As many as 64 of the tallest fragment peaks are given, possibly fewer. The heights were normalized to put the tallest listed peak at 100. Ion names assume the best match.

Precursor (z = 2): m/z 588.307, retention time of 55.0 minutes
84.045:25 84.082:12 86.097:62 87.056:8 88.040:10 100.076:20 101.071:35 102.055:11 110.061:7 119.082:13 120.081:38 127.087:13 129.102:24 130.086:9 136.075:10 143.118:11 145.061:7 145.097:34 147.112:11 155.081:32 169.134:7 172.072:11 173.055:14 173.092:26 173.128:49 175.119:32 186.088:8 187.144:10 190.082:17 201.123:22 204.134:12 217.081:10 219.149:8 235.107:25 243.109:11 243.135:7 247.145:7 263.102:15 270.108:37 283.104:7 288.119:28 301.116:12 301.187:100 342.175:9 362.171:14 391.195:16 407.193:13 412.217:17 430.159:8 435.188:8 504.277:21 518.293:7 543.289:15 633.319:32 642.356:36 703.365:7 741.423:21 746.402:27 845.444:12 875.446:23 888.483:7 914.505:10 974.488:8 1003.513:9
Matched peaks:
m/z 147.112: y1
m/z 204.134: y2
m/z 301.187: y3
m/z 543.289: y5
m/z 642.356: y6
m/z 741.423: y7
m/z 888.483: y8
m/z 1003.513: y9
m/z 173.092: b2
m/z 288.119: b3
m/z 435.188: b4
m/z 633.319: b6
m/z 129.102: y1-18
m/z 130.086: y1-17
m/z 412.217: y4-17
m/z 155.081: b2-18
m/z 270.108: b3-18
m/z 145.097: a2
m/z 407.193: a4
m/z 342.175: int VNQ
m/z 362.171: int DFV
m/z 84.045: imm. Q-17
m/z 84.082: imm. K-17
m/z 87.056: imm. N
m/z 88.040: imm. D
m/z 101.071: imm. Q
m/z 120.081: imm. F
Candidate peptides:
  ATDFVVNQPGK	0.99
Modified residues: none | Elemental formula: C52H82N14O17 | Calculated monoisotopic mass: 1174.5982 Da | Matched intensity: 52% | Source protein: Isocitrate dehydrogenase [NADP] (idh2, Q7ZUP6) | Residues: 179-189 | Observed mass: 1174.599 Da | Stretches of unproven order: A1-T2, N7-Q8

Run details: This sample is of Danio rerio origin. Recorded for this sample: material: whole larvae; time: 6 days post fertilization. Protein digestion was performed with trypsin. What were the spectra measured on? Q Exactive.